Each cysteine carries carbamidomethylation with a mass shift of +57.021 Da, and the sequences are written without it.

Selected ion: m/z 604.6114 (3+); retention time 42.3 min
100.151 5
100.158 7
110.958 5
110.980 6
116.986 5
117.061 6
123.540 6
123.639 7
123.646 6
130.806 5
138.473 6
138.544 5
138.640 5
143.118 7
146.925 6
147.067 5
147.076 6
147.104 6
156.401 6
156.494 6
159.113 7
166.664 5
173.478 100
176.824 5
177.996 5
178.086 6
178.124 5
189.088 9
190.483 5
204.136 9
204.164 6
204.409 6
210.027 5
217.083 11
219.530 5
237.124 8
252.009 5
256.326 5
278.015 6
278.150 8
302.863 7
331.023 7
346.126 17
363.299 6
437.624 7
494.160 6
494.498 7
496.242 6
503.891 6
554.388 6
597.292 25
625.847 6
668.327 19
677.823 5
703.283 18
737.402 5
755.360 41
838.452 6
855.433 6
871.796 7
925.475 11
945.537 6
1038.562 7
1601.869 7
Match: SEELEDPASVSATYEGK
Match confidence: near certain, 99%
PTMs: none | Calculated monoisotopic mass: 1810.8109 Da | Backbone bonds with an ion: 8 of 16 | Observed mass: 1810.812 Da | Residues the ladder does not order: S1-E2, L4-D6, P7-V10, Y14-E15, G16-K17
Interpreted peaks:
y2: 204.136
y4: 496.242
y5: 597.292
y6: 668.327
y7: 755.360
b2: 217.083
b3: 346.126
b6: 703.283
a2: 189.088

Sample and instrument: Derived from Nitratidesulfovibrio vulgaris str. Hildenborough. The sample: strain: Hildenborough DSM 644; material: whole cell pellet; treatment: no sulfamethoxazole; dose: 0 µM; medium: hydrogen, acetate, sulfate; time: day 31, late stationary phase; extract: tryptic digest of crude extract. The enzyme used for digestion was trypsin. The mass spectrometer used was Orbitrap Fusion, with HCD as the fragmentation method.